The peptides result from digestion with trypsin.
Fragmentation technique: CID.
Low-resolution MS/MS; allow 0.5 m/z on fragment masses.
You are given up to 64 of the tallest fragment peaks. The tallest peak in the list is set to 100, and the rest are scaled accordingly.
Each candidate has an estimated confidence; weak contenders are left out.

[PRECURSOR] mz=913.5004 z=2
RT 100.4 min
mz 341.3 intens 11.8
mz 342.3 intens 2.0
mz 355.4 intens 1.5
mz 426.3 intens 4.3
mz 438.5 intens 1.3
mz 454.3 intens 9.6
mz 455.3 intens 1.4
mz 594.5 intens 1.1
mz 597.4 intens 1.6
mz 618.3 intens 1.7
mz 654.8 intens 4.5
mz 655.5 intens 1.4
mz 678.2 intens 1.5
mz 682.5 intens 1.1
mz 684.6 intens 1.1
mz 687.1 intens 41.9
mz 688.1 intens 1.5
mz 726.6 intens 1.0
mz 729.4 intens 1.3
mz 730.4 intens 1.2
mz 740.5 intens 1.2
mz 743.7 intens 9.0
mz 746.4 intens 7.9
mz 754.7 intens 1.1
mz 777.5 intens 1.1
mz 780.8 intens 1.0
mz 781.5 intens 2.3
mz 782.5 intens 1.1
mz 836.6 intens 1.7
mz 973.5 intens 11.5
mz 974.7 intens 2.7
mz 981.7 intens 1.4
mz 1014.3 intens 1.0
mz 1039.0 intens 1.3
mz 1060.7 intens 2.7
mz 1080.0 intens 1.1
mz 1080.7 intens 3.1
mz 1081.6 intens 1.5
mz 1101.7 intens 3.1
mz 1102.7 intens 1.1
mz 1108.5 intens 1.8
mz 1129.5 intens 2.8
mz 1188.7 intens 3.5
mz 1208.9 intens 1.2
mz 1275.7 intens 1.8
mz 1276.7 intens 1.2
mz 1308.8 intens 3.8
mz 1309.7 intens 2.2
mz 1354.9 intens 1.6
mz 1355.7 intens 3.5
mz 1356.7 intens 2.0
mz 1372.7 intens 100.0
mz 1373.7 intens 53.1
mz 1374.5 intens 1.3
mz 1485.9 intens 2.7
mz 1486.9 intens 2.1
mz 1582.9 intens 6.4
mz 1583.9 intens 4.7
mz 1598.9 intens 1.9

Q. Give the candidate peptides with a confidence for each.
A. {"VQLIPSSQGAVQM[Oxidation]NLPK": "99%"}

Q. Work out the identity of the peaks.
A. 341.3 b3; 426.3 a4; 454.3 b4; 455.3 b4 isotope; 618.3 y5; 687.1 y13++; 743.7 y14++; 746.4 y6; 973.5 y9; 1080.7 b11; 1081.6 b11 isotope; 1101.7 y10; 1102.7 y10 isotope; 1188.7 y11; 1372.7 y13; 1373.7 y13 isotope; 1485.9 y14; 1486.9 y14 isotope; 1582.9 b15; 1583.9 b15 isotope

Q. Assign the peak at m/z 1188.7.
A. m/z 1188.7 is labelled y11, which refers to the last 11 residues (SQGAVQMNLPK), charge 1+.